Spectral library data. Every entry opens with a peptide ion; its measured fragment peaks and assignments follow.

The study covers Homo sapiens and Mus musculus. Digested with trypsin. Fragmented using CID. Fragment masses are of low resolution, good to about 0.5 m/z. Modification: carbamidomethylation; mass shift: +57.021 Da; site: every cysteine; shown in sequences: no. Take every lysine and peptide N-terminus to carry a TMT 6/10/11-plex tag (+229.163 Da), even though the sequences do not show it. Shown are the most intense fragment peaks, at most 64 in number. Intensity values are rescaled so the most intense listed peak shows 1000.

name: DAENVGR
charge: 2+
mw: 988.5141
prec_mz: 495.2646
peakList:
  158.18: 47  # y1-NH3+
  175.14: 89  # y1+
  215.08: 53
  230.09: 87
  232.07: 20  # y2+
  248.17: 72
  273.27: 38
  312.68: 46
  331.18: 25  # y3+
  345.12: 202  # b1+
  346.18: 25
  361.50: 145
  376.28: 34
  399.59: 21
  413.16: 39
  416.17: 57  # b2+
  418.41: 43
  428.41: 46
  445.26: 247  # y4+
  446.27: 34  # y4+ isotope
  450.17: 21
  452.14: 57
  456.02: 30
  457.07: 32
  461.66: 140
  463.69: 1000
  465.03: 49
  471.14: 34
  472.21: 21
  473.06: 22
  474.22: 53
  477.41: 79
  478.36: 46
  480.02: 23
  482.15: 23
  484.17: 98
  486.49: 357  # precursor-H2O++
  489.35: 113
  505.57: 21
  517.33: 36  # a3+
  543.10: 21
  545.25: 220  # b3+
  568.36: 24
  574.31: 35  # y5+
  578.08: 70
  597.22: 29
  608.41: 36
  631.30: 20
  632.37: 25
  645.44: 354  # y6+
  659.41: 275  # b4+
  674.16: 83
  691.72: 29
  730.55: 53
  758.43: 239  # b5+
  760.33: 79
  815.58: 236  # b6+
  817.47: 22
  831.42: 102
  832.40: 128
  833.35: 125
  834.36: 116
  835.41: 117
  897.46: 31
Estimated probability: 0.99

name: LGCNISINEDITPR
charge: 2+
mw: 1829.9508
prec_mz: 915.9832
peakList:
  272.05: 70  # y2+
  343.21: 113  # b1+
  442.20: 90
  468.10: 101  # y4-H2O+
  486.23: 750  # y4+
  487.48: 55
  560.41: 53  # b3+
  601.26: 242  # y5+
  607.12: 56
  674.01: 209  # b4+
  675.13: 114  # b4+ isotope
  759.34: 66  # a5+
  787.41: 340  # b5+
  813.66: 53
  817.94: 51
  844.96: 61
  861.57: 80
  874.41: 155  # b6+
  876.17: 76
  884.38: 63
  888.81: 65
  889.88: 72
  893.89: 515
  894.80: 151
  895.47: 56
  897.72: 108
  898.66: 65
  899.93: 114
  900.93: 179
  905.17: 110
  907.22: 360  # precursor-H2O++
  908.21: 105
  959.72: 55
  966.39: 61
  969.33: 66  # b7-H2O+
  987.59: 146  # b7+
  988.52: 100  # b7+ isotope
  1026.76: 77
  1042.16: 50
  1044.28: 274  # y9+
  1045.28: 92  # y9+ isotope
  1101.32: 54  # b8+
  1102.57: 92
  1152.86: 120
  1153.64: 52
  1157.18: 50
  1230.28: 253
  1231.48: 81
  1271.28: 71
  1272.12: 95
  1345.25: 1000  # b10+
  1346.13: 489  # b10+ isotope
  1347.13: 52
  1458.21: 157
  1459.46: 69
  1488.25: 264
  1489.25: 152
  1559.22: 132
  1601.37: 49
  1672.35: 66
  1673.35: 164
  1674.34: 60
  1675.37: 107
  1676.40: 131
Estimated probability: 0.99